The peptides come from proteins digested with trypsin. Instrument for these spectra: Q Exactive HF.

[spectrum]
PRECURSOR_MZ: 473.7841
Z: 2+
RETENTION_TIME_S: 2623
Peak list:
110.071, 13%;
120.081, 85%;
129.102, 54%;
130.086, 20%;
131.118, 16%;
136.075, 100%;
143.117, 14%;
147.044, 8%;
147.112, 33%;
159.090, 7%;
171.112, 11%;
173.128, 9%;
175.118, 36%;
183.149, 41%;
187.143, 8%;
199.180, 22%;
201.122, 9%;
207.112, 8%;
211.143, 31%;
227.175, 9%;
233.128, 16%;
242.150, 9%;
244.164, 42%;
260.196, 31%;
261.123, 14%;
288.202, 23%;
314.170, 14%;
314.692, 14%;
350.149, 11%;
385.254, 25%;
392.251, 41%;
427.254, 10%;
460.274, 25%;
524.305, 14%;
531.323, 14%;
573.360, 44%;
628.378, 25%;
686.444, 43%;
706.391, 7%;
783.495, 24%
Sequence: YPLIAELK
How sure: confident, 99%
Calculated mass: 945.5535 Da
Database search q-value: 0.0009
Neutral mass: 945.554 Da
Residues the ladder does not order: A5-E6
Fragment annotation: 129.102: y1-18 | 130.086: y1-17 | 136.075: imm(Y) | 147.112: y1 | 233.128: a2 | 260.196: y2 | 261.123: b2 | 314.170: internal IAE | 392.251: y7^2+ | 427.254: internal LIAE | 460.274: y4 | 524.305: internal PLIAE | 573.360: y5 | 686.444: y6 | 783.495: y7